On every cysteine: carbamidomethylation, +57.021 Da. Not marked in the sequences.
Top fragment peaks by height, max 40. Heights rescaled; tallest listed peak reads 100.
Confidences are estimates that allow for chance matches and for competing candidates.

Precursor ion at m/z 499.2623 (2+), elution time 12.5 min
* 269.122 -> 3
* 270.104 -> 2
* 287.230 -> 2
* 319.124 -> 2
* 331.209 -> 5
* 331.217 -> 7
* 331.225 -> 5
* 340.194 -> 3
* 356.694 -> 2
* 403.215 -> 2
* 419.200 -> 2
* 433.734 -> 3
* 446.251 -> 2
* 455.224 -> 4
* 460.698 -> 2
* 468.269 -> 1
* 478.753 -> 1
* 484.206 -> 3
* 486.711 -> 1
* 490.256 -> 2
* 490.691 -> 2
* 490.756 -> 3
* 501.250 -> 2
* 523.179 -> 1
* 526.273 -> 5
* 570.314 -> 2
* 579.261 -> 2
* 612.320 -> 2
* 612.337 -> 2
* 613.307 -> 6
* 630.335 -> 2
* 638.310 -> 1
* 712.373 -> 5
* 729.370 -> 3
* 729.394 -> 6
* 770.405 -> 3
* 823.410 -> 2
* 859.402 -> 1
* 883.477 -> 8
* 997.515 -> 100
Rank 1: GGPGVSPDRR
Match probability: 99%
Modified residues: none; Molecular formula: C40H68N16O14; Calculated monoisotopic mass: 996.5101 Da; Mass error: -0.0 ppm; Protein: Uncharacterized protein (CCNA_00387, A0A0H3C5R7); Organism: Caulobacter vibrioides; Residues whose order the peaks leave open: P3-G4
What each peak is: 997.515 prec, 883.477 y8, 331.217 y2, 613.307 y5-NH3, 729.394 y6, 712.373 y6-NH3, 526.273 y4-NH3, 455.224 b6, 433.734 y8-NH3++, 490.756 prec-NH3++, 269.122 b4, 823.410 b9, 630.335 y5, 446.251 y3, 490.256 prec-H2O++, 612.320 y5-H2O, 356.694 y6-NH3++

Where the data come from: Sample from Caulobacter vibrioides NA1000. Digested with trypsin. The instrument in this experiment was timsTOF Pro.